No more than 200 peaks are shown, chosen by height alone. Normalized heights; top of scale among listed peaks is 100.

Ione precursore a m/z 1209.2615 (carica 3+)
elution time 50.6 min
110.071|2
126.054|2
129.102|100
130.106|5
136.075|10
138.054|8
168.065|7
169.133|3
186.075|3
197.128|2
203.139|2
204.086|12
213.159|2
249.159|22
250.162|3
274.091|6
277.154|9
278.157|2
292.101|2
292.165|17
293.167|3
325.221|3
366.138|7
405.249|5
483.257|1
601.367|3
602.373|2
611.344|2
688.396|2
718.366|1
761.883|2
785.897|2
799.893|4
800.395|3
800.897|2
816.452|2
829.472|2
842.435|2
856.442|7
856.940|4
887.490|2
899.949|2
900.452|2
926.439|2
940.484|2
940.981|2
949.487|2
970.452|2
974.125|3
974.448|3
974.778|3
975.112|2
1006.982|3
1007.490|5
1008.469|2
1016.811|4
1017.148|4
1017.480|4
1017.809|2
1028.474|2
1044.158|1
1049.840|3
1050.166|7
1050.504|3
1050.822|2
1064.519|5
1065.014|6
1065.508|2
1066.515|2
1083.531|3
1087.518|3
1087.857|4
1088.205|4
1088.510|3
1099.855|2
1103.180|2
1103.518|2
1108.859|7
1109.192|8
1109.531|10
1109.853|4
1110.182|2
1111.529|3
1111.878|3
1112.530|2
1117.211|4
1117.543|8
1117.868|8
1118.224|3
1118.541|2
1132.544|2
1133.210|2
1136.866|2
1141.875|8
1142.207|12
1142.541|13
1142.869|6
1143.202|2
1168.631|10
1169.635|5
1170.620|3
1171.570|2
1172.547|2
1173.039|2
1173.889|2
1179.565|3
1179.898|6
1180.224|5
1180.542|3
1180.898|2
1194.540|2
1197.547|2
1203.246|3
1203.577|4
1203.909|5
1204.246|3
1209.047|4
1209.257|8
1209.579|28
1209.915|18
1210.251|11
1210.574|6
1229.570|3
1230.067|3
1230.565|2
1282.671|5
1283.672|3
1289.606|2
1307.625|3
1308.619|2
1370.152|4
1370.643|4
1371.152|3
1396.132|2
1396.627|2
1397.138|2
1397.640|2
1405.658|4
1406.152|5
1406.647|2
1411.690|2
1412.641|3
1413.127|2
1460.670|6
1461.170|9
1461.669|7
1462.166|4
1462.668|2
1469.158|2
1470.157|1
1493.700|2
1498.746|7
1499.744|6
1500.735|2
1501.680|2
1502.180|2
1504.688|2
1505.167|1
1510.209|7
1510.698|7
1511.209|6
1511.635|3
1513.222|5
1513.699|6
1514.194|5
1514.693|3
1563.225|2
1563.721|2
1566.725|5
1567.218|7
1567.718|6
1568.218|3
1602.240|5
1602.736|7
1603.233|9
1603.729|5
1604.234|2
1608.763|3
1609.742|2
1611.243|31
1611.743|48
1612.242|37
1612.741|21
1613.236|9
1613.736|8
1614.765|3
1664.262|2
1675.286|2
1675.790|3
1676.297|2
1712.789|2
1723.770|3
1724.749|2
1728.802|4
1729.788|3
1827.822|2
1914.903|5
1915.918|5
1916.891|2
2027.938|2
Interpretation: IYKPVSQAGSQQSSHLSVDDSENPNQRELEVLA [confident]
Molecular formula: C153H245N45O57
Calculated monoisotopic mass: 3624.7656 Da
Error: -0.8 ppm
Intensity explained: 43%
Neutral mass: 3624.763 Da
Order not fixed by the main ion series: P4-V5, G9-H15, P24-Q26, R27-V31, L32-A33
Annotated peaks: y30++ 13C = 1611.743 | y30++ 13C2 = 1612.242 | y30++ = 1611.243 | a2+ = 249.159 | y30++ 13C3 = 1612.741 | immonium Y = 136.075 | y10+ = 1168.631 | b2+ = 277.154 | y27-H2O++ 13C = 1461.170 | y30-H2O++ 13C2 = 1603.233 | precursor+++ = 1209.257 | y31+++ 13C = 1117.543 | y31+++ 13C2 = 1117.868 | y30-H2O++ 13C = 1602.736 | b16++ = 856.442 | y13+ = 1498.746 | y27-H2O++ 13C2 = 1461.669 | y27-H2O++ = 1460.670 | b20++ 13C = 1065.014 | y13+ 13C = 1499.744 | y11+ = 1282.671 | y17+ = 1914.903 | y10+ 13C = 1169.635 | y28++ = 1513.222 | precursor-H2O+++ 13C2 = 1203.909 | y26++ 13C = 1406.152 | y30-H2O++ 13C3 = 1603.729 | y17+ 13C = 1915.918 | b20++ = 1064.519 | y30-H2O++ = 1602.240 | b3+ = 405.249 | precursor-H2O+++ 13C = 1203.577 | b15++ = 799.893 | y31+++ = 1117.211 | y25++ 13C = 1370.643 | y15+ = 1728.802 | y25++ = 1370.152 | y26++ = 1405.658 | y27-H2O++ 13C3 = 1462.166 | b16++ 13C = 856.940 | precursor-H2O+++ 13C3 = 1204.246 | b5+ = 601.367 | y25++ 13C2 = 1371.152 | b23++ 13C = 1230.067 | KPV internal = 325.221 | y11+ 13C = 1283.672 | b15++ 13C = 800.395 | precursor-H2O+++ = 1203.246 | b23++ = 1229.570 | a2+ 13C = 250.162 | y31++ 13C = 1675.790 | b22++ 13C = 1173.039 | b20++ 13C2 = 1065.508 | y7+ = 829.472 | y31++ = 1675.286 | y31++ 13C2 = 1676.297 | y2+ = 203.139 | b18-H2O++ 13C = 940.981 | b23++ 13C2 = 1230.565 | immonium H = 110.071 | y26++ 13C2 = 1406.647 | b7+ = 816.452 | y13+ 13C2 = 1500.735 | y32+++ = 1171.570 | y12+ = 1411.690 | b17++ 13C = 900.452 | b18-H2O++ = 940.484 | b5+ 13C = 602.373 | b6+ = 688.396 | y28-NH3++ = 1504.688 | b17++ = 899.949 | y23-NH3++ = 1289.606 | b8+ = 887.490 | b15++ 13C2 = 800.897 | b18++ = 949.487 | b2+ 13C = 278.157 | b22++ = 1172.547 | PVSQA internal = 483.257

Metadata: The sample comes from Homo sapiens. The sample: material: ejaculated spermatozoa. Which fragmentation method? HCD.